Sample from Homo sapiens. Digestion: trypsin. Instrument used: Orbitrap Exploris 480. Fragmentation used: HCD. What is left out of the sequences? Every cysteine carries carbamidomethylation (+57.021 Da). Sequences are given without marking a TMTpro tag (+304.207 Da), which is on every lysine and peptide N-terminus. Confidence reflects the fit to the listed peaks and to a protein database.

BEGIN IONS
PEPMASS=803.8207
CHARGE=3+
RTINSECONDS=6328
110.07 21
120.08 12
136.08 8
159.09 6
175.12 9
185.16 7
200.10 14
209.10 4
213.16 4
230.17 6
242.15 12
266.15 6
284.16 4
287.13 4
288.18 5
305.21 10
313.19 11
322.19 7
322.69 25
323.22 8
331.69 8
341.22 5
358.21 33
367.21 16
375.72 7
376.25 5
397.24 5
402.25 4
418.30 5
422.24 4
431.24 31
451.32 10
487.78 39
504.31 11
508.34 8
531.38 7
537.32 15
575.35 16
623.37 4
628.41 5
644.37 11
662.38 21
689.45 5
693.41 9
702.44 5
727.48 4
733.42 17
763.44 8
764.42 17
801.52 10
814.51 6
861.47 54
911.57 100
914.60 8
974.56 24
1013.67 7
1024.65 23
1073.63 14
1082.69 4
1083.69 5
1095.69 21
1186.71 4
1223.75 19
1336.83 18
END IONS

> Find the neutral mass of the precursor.
Mass (neutral) 2408.440 Da, computed as (m/z − 1.00728) × 3.

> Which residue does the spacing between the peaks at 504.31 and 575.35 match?
The step is 71.04; alanine (A) has residue mass 71.04 and matches it.

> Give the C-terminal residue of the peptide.
It is arginine (R).

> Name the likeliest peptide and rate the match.
AQASAQLVIQALPSVLINIR
Match confidence: very high, 99%
Alternatives: none in contention

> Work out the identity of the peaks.
- y1, 175.12
- LV-CO internal, 185.16
- QA internal, 200.10
- LV internal, 213.16
- QL internal, 242.15
- PSV-H2O internal, 266.15
- PSV internal, 284.16
- QAS internal, 287.13
- cleaved tag, 305.21
- AQL internal, 313.19
- QLV internal, 341.22
- b1, 376.25
- LPSV internal, 397.24
- y3, 402.25
- b2, 504.31
- b3, 575.35
- y5, 628.41
- b4-H2O, 644.37
- b4, 662.38
- y6, 727.48
- b5, 733.42
- y7, 814.51
- b6, 861.47
- y8, 911.57
- b7, 974.56
- y9, 1024.65
- b8, 1073.63
- y10, 1095.69
- b9, 1186.71
- y11, 1223.75
- y12, 1336.83

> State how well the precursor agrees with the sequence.
We calculate m/z 803.8219, so the error is -1.5 ppm.

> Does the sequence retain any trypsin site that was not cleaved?
Missed cleavages: none.

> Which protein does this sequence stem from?
Basement membrane-specific heparan sulfate proteoglycan core protein (HSPG2, P98160), residues 3475 to 3494.